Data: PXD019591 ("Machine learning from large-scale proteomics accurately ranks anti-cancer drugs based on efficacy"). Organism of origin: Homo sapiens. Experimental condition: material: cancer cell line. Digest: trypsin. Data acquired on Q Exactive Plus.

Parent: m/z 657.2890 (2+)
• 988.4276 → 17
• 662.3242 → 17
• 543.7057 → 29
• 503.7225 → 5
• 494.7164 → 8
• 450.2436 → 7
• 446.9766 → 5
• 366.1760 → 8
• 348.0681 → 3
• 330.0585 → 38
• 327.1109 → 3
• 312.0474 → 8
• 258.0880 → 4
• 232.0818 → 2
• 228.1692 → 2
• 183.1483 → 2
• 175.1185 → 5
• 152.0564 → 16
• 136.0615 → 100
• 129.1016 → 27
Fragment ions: y1 +R (175.12) | y3 +FQ (450.24) | y5 +PD (662.32) | y8++ +PC[+57.0215]S[+79.9663] (543.71) | b2 +KV (228.17) | y6-H3PO4++ (366.18) | y8-H3PO4 (988.43) | y8-H3PO4++ (494.72)
Candidate: KVPC[+57.0215]S[+79.9663]PDFQR
Chance of being right: 99%
Could also be: none
Precursor error: -0.1 ppm | Explained intensity: 30% | Bond coverage: 4 of 9 | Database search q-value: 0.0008 | From protein: Very large A-kinase anchor protein (CRYBG3, Q68DQ2) | Protein's organism: Homo sapiens | Precursor neutral mass: 1312.563 Da | Stretches of unproven order: K1-V2, P3-S5, P6-D7, F8-Q9